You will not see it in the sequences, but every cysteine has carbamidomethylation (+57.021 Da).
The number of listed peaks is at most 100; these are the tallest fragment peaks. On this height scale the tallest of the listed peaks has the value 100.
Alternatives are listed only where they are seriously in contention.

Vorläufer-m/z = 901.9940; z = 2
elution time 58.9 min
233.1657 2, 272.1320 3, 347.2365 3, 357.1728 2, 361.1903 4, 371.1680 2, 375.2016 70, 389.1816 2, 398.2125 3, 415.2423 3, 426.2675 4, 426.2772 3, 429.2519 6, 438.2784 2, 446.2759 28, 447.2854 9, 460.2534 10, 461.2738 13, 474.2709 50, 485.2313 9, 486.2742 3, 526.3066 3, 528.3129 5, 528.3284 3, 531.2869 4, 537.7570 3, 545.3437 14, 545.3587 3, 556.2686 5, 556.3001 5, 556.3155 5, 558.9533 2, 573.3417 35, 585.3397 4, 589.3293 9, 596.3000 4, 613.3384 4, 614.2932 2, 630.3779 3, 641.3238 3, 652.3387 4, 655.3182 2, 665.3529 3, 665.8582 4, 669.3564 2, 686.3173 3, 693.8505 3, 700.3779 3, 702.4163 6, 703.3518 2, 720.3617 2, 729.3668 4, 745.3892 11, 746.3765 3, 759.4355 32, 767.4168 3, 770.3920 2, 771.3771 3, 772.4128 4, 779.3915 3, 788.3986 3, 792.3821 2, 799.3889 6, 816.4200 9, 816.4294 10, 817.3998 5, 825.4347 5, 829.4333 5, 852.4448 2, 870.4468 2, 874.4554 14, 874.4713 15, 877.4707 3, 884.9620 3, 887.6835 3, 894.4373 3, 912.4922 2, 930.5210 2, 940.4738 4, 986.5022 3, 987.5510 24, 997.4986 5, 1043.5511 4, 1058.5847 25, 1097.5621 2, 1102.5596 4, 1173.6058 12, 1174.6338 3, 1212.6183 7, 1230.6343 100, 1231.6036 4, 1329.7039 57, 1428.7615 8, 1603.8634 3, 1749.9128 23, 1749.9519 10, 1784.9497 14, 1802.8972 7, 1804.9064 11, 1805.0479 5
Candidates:
* LFNVVGDAIDGLQNISK	0.99
Mods: none
Chemical formula: C80H131N21O26
Precursor error: +8.9 ppm
Matched intensity: 65%
Peak assignments: a2 (233.1657) | internal FNV (361.1903) | b3 (375.2016) | a4 (446.2759) | internal FNVV (460.2534) | y4 (461.2738) | b4 (474.2709) | a5 (545.3437) | b5-NH3 (556.3155) | b5 (573.3417) | y5 (589.3293) | b6-NH3 (613.3384) | y13++ (665.3529) | y13++ 13C (665.8582) | y6 (702.4163) | b7 (745.3892) | y7 (759.4355) | b8-NH3 (799.3889) | b8 (816.4294) | y8 (874.4554) | b9-NH3 (912.4922) | y9 (987.5510) | y10 (1058.5847) | y11 (1173.6058) | y12-H2O (1212.6183) | y12 (1230.6343) | y13 (1329.7039) | y14 (1428.7615)

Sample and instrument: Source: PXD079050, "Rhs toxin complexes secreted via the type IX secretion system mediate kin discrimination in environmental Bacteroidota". Organism of origin: Chryseobacterium nematophagum. Experimental condition: material: culture supernatant (secreted proteins); time: overnight culture; extract: TCA precipitation. Cleavage enzyme: trypsin. The measurements were made on timsTOF HT.